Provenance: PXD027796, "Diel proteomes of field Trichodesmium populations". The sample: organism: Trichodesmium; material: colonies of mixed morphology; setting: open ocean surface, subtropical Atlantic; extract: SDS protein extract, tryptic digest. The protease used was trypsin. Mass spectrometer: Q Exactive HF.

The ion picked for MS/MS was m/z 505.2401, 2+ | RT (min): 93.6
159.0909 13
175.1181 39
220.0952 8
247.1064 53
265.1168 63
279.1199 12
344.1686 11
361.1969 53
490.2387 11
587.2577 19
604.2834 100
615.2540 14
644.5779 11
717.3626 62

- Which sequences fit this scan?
  - EYINEWR	99%

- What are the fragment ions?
  175.1181 y1, 361.1969 y2, 490.2387 y3, 604.2834 y4, 717.3626 y5, 344.1686 y2-NH3, 587.2577 y4-NH3, 265.1168 a2, 159.0909 immonium W